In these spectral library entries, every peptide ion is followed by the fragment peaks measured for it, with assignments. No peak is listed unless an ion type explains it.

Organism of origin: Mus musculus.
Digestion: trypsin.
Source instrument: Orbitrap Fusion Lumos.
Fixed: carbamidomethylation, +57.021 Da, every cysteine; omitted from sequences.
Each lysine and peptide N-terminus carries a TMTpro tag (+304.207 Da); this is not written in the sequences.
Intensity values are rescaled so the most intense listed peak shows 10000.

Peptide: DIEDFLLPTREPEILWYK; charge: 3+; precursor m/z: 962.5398
120.082=2289 [imm(F)]
159.092=2169 [imm(W)]
227.105=1432 [EP internal]
305.215=2451 [cleaved tag]
420.243=7245 [b1]
451.322=8638 [y1]
505.340=1229 [a2]
533.326=1480 [b2]
614.383=5269 [y2]
634.373=1093 [a3]
752.920=1541 [b10++]
777.400=10000 [b4]
800.466=5244 [y3]
913.553=2308 [y4]
924.470=5794 [b5]
930.494=3317 [b13++]
987.036=2263 [b14++]
1037.564=4545 [b6]
1043.583=3210 [b15++]
1055.112=1860 [y14++]
1112.639=1127 [y15++]
1150.629=4374 [b7]
1252.722=1630 [y7]
ID confidence: 0.99

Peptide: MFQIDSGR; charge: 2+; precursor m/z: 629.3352
101.072=671 [imm(Q)]
112.088=948 [imm(R-NH3)]
120.081=1532 [imm(F)]
158.093=1873 [y1-NH3]
175.120=2868 [y1]
215.116=841 [y2-NH3]
232.142=859 [y2]
276.137=1230 [FQ internal]
301.161=347 [y3-H2O]
302.146=1061 [y3-NH3]
305.217=587 [cleaved tag]
319.174=10000 [y3]
389.223=290 [FQI internal]
408.262=534 [a1]
417.177=587 [y4-NH3]
434.200=857 [y4]
436.257=1523 [b1]
547.289=553 [y5]
583.327=1394 [b2]
658.321=447 [y6-NH3]
675.341=404 [y6]
711.389=1888 [b3]
822.417=1045 [y7]
939.501=630 [b5]
ID confidence: 0.99